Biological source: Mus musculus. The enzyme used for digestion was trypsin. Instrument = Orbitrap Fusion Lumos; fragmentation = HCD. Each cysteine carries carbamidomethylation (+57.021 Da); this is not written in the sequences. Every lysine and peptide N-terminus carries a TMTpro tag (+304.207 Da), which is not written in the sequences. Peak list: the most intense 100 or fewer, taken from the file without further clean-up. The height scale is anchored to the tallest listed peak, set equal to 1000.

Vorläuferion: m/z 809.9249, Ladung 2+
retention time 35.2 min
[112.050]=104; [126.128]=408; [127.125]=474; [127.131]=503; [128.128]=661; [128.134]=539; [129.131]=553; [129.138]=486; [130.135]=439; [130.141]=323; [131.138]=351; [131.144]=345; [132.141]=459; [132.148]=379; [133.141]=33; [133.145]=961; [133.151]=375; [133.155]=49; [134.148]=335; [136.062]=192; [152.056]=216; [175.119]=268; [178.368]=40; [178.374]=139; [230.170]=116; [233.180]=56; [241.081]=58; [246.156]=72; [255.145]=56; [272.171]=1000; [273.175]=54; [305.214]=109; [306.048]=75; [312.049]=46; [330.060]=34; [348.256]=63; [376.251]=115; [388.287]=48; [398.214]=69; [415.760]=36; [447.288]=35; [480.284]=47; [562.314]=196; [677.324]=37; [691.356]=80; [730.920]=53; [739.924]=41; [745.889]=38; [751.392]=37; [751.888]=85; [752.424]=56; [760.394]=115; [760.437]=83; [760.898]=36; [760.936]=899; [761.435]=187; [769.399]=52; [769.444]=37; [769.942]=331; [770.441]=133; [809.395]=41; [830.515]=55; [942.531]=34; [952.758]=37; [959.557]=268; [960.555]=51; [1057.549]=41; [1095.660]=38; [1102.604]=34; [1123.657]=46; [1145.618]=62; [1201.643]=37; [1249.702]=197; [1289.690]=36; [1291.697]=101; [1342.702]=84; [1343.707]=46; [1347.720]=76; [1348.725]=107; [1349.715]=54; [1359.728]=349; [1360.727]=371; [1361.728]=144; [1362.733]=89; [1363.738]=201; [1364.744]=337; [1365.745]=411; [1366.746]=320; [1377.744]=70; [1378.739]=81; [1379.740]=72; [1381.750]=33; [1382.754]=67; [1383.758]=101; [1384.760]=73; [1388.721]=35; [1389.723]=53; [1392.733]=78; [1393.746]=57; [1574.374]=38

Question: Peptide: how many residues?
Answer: 9 residues.

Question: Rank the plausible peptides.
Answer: AADEKGS[Phospho]PR (almost certain)

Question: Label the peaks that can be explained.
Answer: 126.128 reporter ion | 127.125 reporter ion | 127.131 reporter ion | 128.128 reporter ion | 128.134 reporter ion | 129.131 reporter ion | 129.138 reporter ion | 130.135 reporter ion | 130.141 reporter ion | 131.138 reporter ion | 131.144 reporter ion | 132.141 reporter ion | 132.148 reporter ion | 133.141 reporter ion | 133.145 reporter ion | 133.151 reporter ion | 133.155 reporter ion | 134.148 reporter ion | 175.119 y1 | 255.145 y2-NH3 | 272.171 y2 | 273.175 y2 13C | 305.214 tag ion | 348.256 a1 | 376.251 b1 | 398.214 y4-H3PO4 | 415.760 y5-H3PO4^2 | 447.288 b2 | 480.284 y6-H3PO4^2 | 562.314 b3 | 691.356 b4 | 760.936 precursor-H3PO4^2 | 761.435 precursor-H3PO4^2 13C | 830.515 y5-H3PO4 | 959.557 y6-H3PO4 | 960.555 y6-H3PO4 13C | 1095.660 a5 | 1123.657 b5 | 1145.618 y8-H3PO4 | 1249.702 b7-H3PO4

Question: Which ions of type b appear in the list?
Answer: b1, b2, b3, b4 and b5.

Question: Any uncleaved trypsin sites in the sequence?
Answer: The peptide has 1, after K5.